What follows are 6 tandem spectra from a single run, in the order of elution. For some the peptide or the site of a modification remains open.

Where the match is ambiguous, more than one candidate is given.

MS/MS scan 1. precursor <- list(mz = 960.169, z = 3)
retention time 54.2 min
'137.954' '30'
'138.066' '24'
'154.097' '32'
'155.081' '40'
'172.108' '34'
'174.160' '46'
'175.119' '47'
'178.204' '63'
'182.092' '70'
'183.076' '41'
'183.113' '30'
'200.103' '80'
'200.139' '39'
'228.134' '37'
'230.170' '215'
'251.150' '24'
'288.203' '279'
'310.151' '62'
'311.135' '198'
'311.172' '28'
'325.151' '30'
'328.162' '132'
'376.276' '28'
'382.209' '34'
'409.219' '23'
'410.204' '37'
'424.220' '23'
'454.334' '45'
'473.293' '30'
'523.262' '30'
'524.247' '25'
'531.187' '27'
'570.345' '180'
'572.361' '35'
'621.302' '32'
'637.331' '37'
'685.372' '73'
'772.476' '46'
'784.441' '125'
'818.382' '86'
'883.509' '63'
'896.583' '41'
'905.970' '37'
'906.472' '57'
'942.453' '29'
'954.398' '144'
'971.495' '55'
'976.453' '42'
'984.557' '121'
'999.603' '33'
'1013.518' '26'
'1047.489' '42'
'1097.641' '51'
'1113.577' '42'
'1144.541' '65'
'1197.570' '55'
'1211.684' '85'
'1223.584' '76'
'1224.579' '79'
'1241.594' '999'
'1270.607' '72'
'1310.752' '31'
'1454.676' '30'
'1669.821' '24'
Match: QAQVNLTVVDK[TMT6plex]PDPPAGTPC[Carbamidomethyl]ASDIR
Est. probability: 90%
Elemental formula: C120[13C]4H205N34[15N]O41S | Calculated mass: 2877.4857 Da | Observed mass: 2877.485 Da | Residues whose order the peaks leave open: Q1-A2, V4-D10, K11-D13, G17-T18, P19-D23
Fragment matches:
'137.954' '30' [n/a]
'138.066' '24' [n/a]
'154.097' '32' [n/a]
'155.081' '40' [n/a]
'172.108' '34' [a2+]
'174.160' '46' [n/a]
'175.119' '47' [y1+]
'178.204' '63' [n/a]
'182.092' '70' [b2-H2O+]
'183.076' '41' [b2-NH3+]
'183.113' '30' [n/a]
'200.103' '80' [b2+]
'200.139' '39' [int QV-CO]
'228.134' '37' [int QV]
'230.170' '215' [cleaved tag]
'251.150' '24' [n/a]
'288.203' '279' [y2+]
'310.151' '62' [b3-H2O+]
'311.135' '198' [b3-NH3+]
'311.172' '28' [n/a]
'325.151' '30' [n/a]
'328.162' '132' [b3+]
'376.276' '28' [n/a]
'382.209' '34' [n/a]
'409.219' '23' [b4-H2O+]
'410.204' '37' [b4-NH3+]
'424.220' '23' [int PPAGT]
'454.334' '45' [n/a]
'473.293' '30' [int DK[TMT6plex]]
'523.262' '30' [b5-H2O+]
'524.247' '25' [y10++]
'531.187' '27' [int PC[Carbamidomethyl]ASD]
'570.345' '180' [int DK[TMT6plex]P]
'572.361' '35' [int VDK[TMT6plex]]
'621.302' '32' [y12++]
'637.331' '37' [b6-NH3+]
'685.372' '73' [int DK[TMT6plex]PD]
'772.476' '46' [n/a]
'784.441' '125' [n/a]
'818.382' '86' [y7+]
'883.509' '63' [n/a]
'896.583' '41' [n/a]
'905.970' '37' [y15++]
'906.472' '57' [y15++ 13C]
'942.453' '29' [n/a]
'954.398' '144' [n/a]
'971.495' '55' [n/a]
'976.453' '42' [y9+]
'984.557' '121' [n/a]
'999.603' '33' [n/a]
'1013.518' '26' [n/a]
'1047.489' '42' [y10+]
'1097.641' '51' [n/a]
'1113.577' '42' [n/a]
'1144.541' '65' [y11+]
'1197.570' '55' [n/a]
'1211.684' '85' [n/a]
'1223.584' '76' [y12-H2O+]
'1224.579' '79' [y12-NH3+]
'1241.594' '999' [y12+]
'1270.607' '72' [n/a]
'1310.752' '31' [n/a]
'1454.676' '30' [n/a]
'1669.821' '24' [n/a]

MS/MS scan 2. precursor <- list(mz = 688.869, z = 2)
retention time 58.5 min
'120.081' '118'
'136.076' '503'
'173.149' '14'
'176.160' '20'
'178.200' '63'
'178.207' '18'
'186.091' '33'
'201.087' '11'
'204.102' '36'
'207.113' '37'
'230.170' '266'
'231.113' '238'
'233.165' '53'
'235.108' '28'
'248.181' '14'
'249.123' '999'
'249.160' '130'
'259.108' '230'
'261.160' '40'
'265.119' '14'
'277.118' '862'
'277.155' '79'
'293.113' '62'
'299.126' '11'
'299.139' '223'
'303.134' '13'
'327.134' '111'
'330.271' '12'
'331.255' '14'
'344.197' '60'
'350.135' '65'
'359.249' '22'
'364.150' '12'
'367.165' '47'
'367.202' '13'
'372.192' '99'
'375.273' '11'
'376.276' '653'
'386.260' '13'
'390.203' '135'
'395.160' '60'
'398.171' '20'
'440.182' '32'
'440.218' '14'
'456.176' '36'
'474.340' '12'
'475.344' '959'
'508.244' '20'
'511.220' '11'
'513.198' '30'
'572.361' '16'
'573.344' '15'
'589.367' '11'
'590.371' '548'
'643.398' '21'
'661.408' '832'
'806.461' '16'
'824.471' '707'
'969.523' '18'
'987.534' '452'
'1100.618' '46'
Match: EFIYYADVK[TMT6plex]
Est. probability: 99%
Elemental formula: C64[13C]4H98N11[15N]O18 | Calculated mass: 1375.7227 Da | Observed mass: 1375.723 Da | Residues whose order the peaks leave open: E1-F2
Fragment matches:
'120.081' '118' [immonium F]
'136.076' '503' [immonium Y]
'173.149' '14' [n/a]
'176.160' '20' [n/a]
'178.200' '63' [n/a]
'178.207' '18' [n/a]
'186.091' '33' [n/a]
'201.087' '11' [n/a]
'204.102' '36' [n/a]
'207.113' '37' [int YA-CO]
'230.170' '266' [cleaved tag]
'231.113' '238' [n/a]
'233.165' '53' [int FI-CO]
'235.108' '28' [int YA]
'248.181' '14' [n/a]
'249.123' '999' [a2+]
'249.160' '130' [int IY-CO]
'259.108' '230' [b2-H2O+]
'261.160' '40' [int FI]
'265.119' '14' [n/a]
'277.118' '862' [b2+]
'277.155' '79' [int IY]
'293.113' '62' [n/a]
'299.126' '11' [n/a]
'299.139' '223' [int YY-CO]
'303.134' '13' [n/a]
'327.134' '111' [int YY]
'330.271' '12' [n/a]
'331.255' '14' [n/a]
'344.197' '60' [n/a]
'350.135' '65' [int YAD]
'359.249' '22' [y1-NH3+]
'364.150' '12' [n/a]
'367.165' '47' [n/a]
'367.202' '13' [n/a]
'372.192' '99' [b3-H2O+]
'375.273' '11' [n/a]
'376.276' '653' [y1+]
'386.260' '13' [n/a]
'390.203' '135' [b3+]
'395.160' '60' [n/a]
'398.171' '20' [int YYA]
'440.182' '32' [n/a]
'440.218' '14' [int IYY]
'456.176' '36' [n/a]
'474.340' '12' [n/a]
'475.344' '959' [y2+]
'508.244' '20' [n/a]
'511.220' '11' [n/a]
'513.198' '30' [int YYAD]
'572.361' '16' [y3-H2O+]
'573.344' '15' [y3-NH3+]
'589.367' '11' [n/a]
'590.371' '548' [y3+]
'643.398' '21' [y4-H2O+]
'661.408' '832' [y4+]
'806.461' '16' [y5-H2O+]
'824.471' '707' [y5+]
'969.523' '18' [y6-H2O+]
'987.534' '452' [y6+]
'1100.618' '46' [y7+]

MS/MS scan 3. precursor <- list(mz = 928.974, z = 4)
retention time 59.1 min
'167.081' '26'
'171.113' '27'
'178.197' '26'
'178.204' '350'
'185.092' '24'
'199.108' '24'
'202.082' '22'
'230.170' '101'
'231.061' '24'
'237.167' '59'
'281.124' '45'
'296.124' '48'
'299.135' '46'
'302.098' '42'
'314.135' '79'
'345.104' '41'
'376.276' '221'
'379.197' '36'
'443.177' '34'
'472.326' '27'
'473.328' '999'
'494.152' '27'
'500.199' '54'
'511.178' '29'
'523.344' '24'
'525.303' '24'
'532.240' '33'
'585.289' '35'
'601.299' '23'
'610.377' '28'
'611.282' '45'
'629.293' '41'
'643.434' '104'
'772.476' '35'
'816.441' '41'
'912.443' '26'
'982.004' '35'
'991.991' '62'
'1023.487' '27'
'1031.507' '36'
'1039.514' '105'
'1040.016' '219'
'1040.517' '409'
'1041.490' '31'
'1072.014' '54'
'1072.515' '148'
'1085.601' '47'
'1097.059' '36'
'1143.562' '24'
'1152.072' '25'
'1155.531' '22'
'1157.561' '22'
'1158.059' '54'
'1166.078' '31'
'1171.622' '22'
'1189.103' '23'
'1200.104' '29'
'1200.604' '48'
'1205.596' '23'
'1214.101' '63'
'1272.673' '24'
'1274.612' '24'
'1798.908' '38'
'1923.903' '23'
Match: NSPPPSSYPSVENTGGAVAGPHPGGSLLPTDEGLPK[TMT6plex]
Est. probability: 60%
Alternatives: something else (40%)
Observed mass: 3711.867 Da
Fragment matches:
'167.081' '26' [n/a]
'171.113' '27' [n/a]
'178.197' '26' [n/a]
'178.204' '350' [n/a]
'185.092' '24' [n/a]
'199.108' '24' [n/a]
'202.082' '22' [b2+]
'230.170' '101' [cleaved tag]
'231.061' '24' [n/a]
'237.167' '59' [y2++]
'281.124' '45' [b3-H2O+]
'296.124' '48' [int PTD-H2O]
'299.135' '46' [b3+]
'302.098' '42' [int DEG]
'314.135' '79' [int PTD]
'345.104' '41' [n/a]
'376.276' '221' [y1+]
'379.197' '36' [int SPPP]
'443.177' '34' [int PTDE]
'472.326' '27' [n/a]
'473.328' '999' [y2+]
'494.152' '27' [n/a]
'500.199' '54' [int PTDEG]
'511.178' '29' [n/a]
'523.344' '24' [n/a]
'525.303' '24' [int PGGSLL]
'532.240' '33' [int PPSSY]
'585.289' '35' [n/a]
'601.299' '23' [n/a]
'610.377' '28' [n/a]
'611.282' '45' [n/a]
'629.293' '41' [int PPPSSY]
'643.434' '104' [y4+]
'772.476' '35' [y5+]
'816.441' '41' [n/a]
'912.443' '26' [n/a]
'982.004' '35' [n/a]
'991.991' '62' [n/a]
'1023.487' '27' [n/a]
'1031.507' '36' [n/a]
'1039.514' '105' [n/a]
'1040.016' '219' [n/a]
'1040.517' '409' [n/a]
'1041.490' '31' [n/a]
'1072.014' '54' [n/a]
'1072.515' '148' [n/a]
'1085.601' '47' [y8+]
'1097.059' '36' [n/a]
'1143.562' '24' [n/a]
'1152.072' '25' [n/a]
'1155.531' '22' [n/a]
'1157.561' '22' [n/a]
'1158.059' '54' [n/a]
'1166.078' '31' [n/a]
'1171.622' '22' [n/a]
'1189.103' '23' [n/a]
'1200.104' '29' [n/a]
'1200.604' '48' [n/a]
'1205.596' '23' [n/a]
'1214.101' '63' [n/a]
'1272.673' '24' [n/a]
'1274.612' '24' [n/a]
'1798.908' '38' [n/a]
'1923.903' '23' [n/a]

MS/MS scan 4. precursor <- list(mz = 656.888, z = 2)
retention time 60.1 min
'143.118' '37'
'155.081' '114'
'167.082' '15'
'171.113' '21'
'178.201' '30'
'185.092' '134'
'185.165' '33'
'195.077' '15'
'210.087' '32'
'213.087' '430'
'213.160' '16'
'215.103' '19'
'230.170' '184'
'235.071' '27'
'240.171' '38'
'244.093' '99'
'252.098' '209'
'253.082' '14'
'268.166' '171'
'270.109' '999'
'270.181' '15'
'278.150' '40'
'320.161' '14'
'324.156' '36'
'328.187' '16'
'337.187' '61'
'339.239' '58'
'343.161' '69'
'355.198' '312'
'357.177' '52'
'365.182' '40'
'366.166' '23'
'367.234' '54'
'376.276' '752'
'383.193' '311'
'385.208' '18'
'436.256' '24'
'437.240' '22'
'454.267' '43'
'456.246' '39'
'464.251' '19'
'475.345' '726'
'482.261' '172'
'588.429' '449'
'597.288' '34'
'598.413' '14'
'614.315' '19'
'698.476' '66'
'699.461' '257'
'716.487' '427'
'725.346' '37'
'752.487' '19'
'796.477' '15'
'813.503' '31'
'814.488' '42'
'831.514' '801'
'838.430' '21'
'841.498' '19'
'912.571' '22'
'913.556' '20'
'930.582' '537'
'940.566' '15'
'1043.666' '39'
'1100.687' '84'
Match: DPGLVDQLVK[TMT6plex]
Est. probability: 99%
Elemental formula: C56[13C]4H102N13[15N]O18 | Calculated mass: 1311.7601 Da | Observed mass: 1311.761 Da | Residues whose order the peaks leave open: D1-P2
Fragment matches:
'143.118' '37' [int GL-CO]
'155.081' '114' [int PG]
'167.082' '15' [n/a]
'171.113' '21' [int GL]
'178.201' '30' [n/a]
'185.092' '134' [a2+]
'185.165' '33' [int LV-CO]
'195.077' '15' [b2-H2O+]
'210.087' '32' [n/a]
'213.087' '430' [b2+]
'213.160' '16' [int LV]
'215.103' '19' [int VD]
'230.170' '184' [cleaved tag]
'235.071' '27' [n/a]
'240.171' '38' [n/a]
'244.093' '99' [int DQ]
'252.098' '209' [b3-H2O+]
'253.082' '14' [n/a]
'268.166' '171' [int PGL]
'270.109' '999' [b3+]
'270.181' '15' [int GLV]
'278.150' '40' [n/a]
'320.161' '14' [n/a]
'324.156' '36' [n/a]
'328.187' '16' [int LVD]
'337.187' '61' [n/a]
'339.239' '58' [n/a]
'343.161' '69' [int VDQ]
'355.198' '312' [a4+]
'357.177' '52' [int DQL]
'365.182' '40' [b4-H2O+]
'366.166' '23' [n/a]
'367.234' '54' [int PGLV]
'376.276' '752' [y1+]
'383.193' '311' [b4+]
'385.208' '18' [int GLVD]
'436.256' '24' [n/a]
'437.240' '22' [n/a]
'454.267' '43' [a5+]
'456.246' '39' [int LVDQ]
'464.251' '19' [b5-H2O+]
'475.345' '726' [y2+]
'482.261' '172' [b5+]
'588.429' '449' [y3+]
'597.288' '34' [b6+]
'598.413' '14' [n/a]
'614.315' '19' [n/a]
'698.476' '66' [y4-H2O+]
'699.461' '257' [y4-NH3+]
'716.487' '427' [y4+]
'725.346' '37' [b7+]
'752.487' '19' [n/a]
'796.477' '15' [n/a]
'813.503' '31' [y5-H2O+]
'814.488' '42' [y5-NH3+]
'831.514' '801' [y5+]
'838.430' '21' [b8+]
'841.498' '19' [n/a]
'912.571' '22' [y6-H2O+]
'913.556' '20' [y6-NH3+]
'930.582' '537' [y6+]
'940.566' '15' [n/a]
'1043.666' '39' [y7+]
'1100.687' '84' [y8+]

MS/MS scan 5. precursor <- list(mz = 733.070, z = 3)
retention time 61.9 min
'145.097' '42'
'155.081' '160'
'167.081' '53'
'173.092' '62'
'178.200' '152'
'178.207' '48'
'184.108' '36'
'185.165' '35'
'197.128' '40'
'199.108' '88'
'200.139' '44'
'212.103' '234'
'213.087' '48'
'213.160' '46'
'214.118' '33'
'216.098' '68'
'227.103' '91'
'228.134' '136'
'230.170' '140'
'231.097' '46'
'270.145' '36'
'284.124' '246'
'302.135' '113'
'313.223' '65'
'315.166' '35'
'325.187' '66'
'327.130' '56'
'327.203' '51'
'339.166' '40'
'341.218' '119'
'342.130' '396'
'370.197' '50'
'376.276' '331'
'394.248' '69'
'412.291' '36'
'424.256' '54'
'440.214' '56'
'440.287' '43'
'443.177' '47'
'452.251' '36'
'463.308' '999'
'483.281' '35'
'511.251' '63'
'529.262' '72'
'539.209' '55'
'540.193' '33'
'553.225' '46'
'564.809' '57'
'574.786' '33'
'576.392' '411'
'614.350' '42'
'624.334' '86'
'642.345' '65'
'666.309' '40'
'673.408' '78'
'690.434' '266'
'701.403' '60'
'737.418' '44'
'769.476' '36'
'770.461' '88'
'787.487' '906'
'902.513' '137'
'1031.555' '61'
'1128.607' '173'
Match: ATEIGGILVNTPEDPNLSK[TMT6plex]
Est. probability: 99%
Elemental formula: C93[13C]4H162N23[15N]O33 | Calculated mass: 2196.1841 Da | Observed mass: 2196.188 Da | Residues whose order the peaks leave open: A1-T2, I4-G6, L8-T11
Fragment matches:
'145.097' '42' [a2+]
'155.081' '160' [b2-H2O+]
'167.081' '53' [n/a]
'173.092' '62' [b2+]
'178.200' '152' [n/a]
'178.207' '48' [n/a]
'184.108' '36' [int PN-CO]
'185.165' '35' [int LV-CO]
'197.128' '40' [n/a]
'199.108' '88' [int TP]
'200.139' '44' [int NL-CO]
'212.103' '234' [int PN]
'213.087' '48' [int DP]
'213.160' '46' [int LV]
'214.118' '33' [int VN]
'216.098' '68' [int NT]
'227.103' '91' [int PE]
'228.134' '136' [int NL]
'230.170' '140' [cleaved tag]
'231.097' '46' [int TE]
'270.145' '36' [n/a]
'284.124' '246' [b3-H2O+]
'302.135' '113' [b3+]
'313.223' '65' [n/a]
'315.166' '35' [int VNT]
'325.187' '66' [int PNL]
'327.130' '56' [int DPN]
'327.203' '51' [int LVN]
'339.166' '40' [n/a]
'341.218' '119' [int IGGI]
'342.130' '396' [int PED]
'370.197' '50' [n/a]
'376.276' '331' [y1+]
'394.248' '69' [y5++]
'412.291' '36' [n/a]
'424.256' '54' [n/a]
'440.214' '56' [int DPNL]
'440.287' '43' [int ILVN]
'443.177' '47' [int TPED]
'452.251' '36' [n/a]
'463.308' '999' [y2+]
'483.281' '35' [n/a]
'511.251' '63' [b6-H2O+]
'529.262' '72' [b6+]
'539.209' '55' [n/a]
'540.193' '33' [n/a]
'553.225' '46' [int PEDPN]
'564.809' '57' [y8++]
'574.786' '33' [n/a]
'576.392' '411' [y3+]
'614.350' '42' [a7+]
'624.334' '86' [b7-H2O+]
'642.345' '65' [b7+]
'666.309' '40' [int PEDPNL]
'673.408' '78' [y4-NH3+]
'690.434' '266' [y4+]
'701.403' '60' [n/a]
'737.418' '44' [b8-H2O+]
'769.476' '36' [y5-H2O+]
'770.461' '88' [y5-NH3+]
'787.487' '906' [y5+]
'902.513' '137' [y6+]
'1031.555' '61' [y7+]
'1128.607' '173' [y8+]

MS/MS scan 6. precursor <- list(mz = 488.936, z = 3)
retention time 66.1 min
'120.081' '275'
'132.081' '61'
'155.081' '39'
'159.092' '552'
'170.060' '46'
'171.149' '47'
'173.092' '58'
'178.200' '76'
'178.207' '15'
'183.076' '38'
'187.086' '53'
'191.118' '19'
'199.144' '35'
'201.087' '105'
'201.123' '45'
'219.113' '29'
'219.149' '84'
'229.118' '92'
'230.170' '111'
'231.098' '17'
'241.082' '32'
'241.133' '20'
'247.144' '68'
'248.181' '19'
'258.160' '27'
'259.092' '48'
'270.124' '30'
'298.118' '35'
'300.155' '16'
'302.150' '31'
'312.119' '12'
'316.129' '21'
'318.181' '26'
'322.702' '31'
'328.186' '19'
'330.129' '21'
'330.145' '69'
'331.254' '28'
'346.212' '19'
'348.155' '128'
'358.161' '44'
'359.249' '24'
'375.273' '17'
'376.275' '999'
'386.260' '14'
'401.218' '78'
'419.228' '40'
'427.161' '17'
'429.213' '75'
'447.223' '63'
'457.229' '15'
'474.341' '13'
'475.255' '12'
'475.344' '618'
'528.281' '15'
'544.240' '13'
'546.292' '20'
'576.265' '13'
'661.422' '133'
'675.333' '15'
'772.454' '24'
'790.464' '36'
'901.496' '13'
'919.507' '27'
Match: EAFVVEEWVK[TMT6plex]
Est. probability: 99%
Elemental formula: C67[13C]4H106N13[15N]O19 | Calculated mass: 1463.7863 Da | Observed mass: 1463.786 Da | Residues whose order the peaks leave open: E1-A2
Fragment matches:
'120.081' '275' [immonium F]
'132.081' '61' [n/a]
'155.081' '39' [n/a]
'159.092' '552' [immonium W]
'170.060' '46' [n/a]
'171.149' '47' [int VV-CO]
'173.092' '58' [a2+]
'178.200' '76' [n/a]
'178.207' '15' [n/a]
'183.076' '38' [b2-H2O+]
'187.086' '53' [n/a]
'191.118' '19' [int AF-CO]
'199.144' '35' [int VV]
'201.087' '105' [b2+]
'201.123' '45' [int VE-CO]
'219.113' '29' [int AF]
'219.149' '84' [int FV-CO]
'229.118' '92' [int VE]
'230.170' '111' [cleaved tag]
'231.098' '17' [int EE-CO]
'241.082' '32' [int EE-H2O]
'241.133' '20' [n/a]
'247.144' '68' [int FV]
'248.181' '19' [n/a]
'258.160' '27' [n/a]
'259.092' '48' [int EE]
'270.124' '30' [n/a]
'298.118' '35' [int EW-H2O]
'300.155' '16' [n/a]
'302.150' '31' [n/a]
'312.119' '12' [n/a]
'316.129' '21' [int EW]
'318.181' '26' [int AFV]
'322.702' '31' [y3-NH3++]
'328.186' '19' [int VVE]
'330.129' '21' [n/a]
'330.145' '69' [b3-H2O+]
'331.254' '28' [n/a]
'346.212' '19' [int FVV]
'348.155' '128' [b3+]
'358.161' '44' [int VEE]
'359.249' '24' [y1-NH3+]
'375.273' '17' [n/a]
'376.275' '999' [y1+]
'386.260' '14' [n/a]
'401.218' '78' [n/a]
'419.228' '40' [a4+]
'427.161' '17' [n/a]
'429.213' '75' [b4-H2O+]
'447.223' '63' [b4+]
'457.229' '15' [int VVEE]
'474.341' '13' [n/a]
'475.255' '12' [int FVVE]
'475.344' '618' [y2+]
'528.281' '15' [b5-H2O+]
'544.240' '13' [int VEEW]
'546.292' '20' [b5+]
'576.265' '13' [n/a]
'661.422' '133' [y3+]
'675.333' '15' [b6+]
'772.454' '24' [y4-H2O+]
'790.464' '36' [y4+]
'901.496' '13' [y5-H2O+]
'919.507' '27' [y5+]

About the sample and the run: Organism: Mus musculus. The sample: run type: fraction series; material: liver; genotype: Hlcs floxed; time: 24 h fasted; tmt mix: eGFP-injected control and iCre-injected Hlcs liver knockout; fraction: 18. Enzyme used for proteolysis: trypsin. The instrument in this experiment was Orbitrap Fusion Lumos; ions were fragmented by HCD.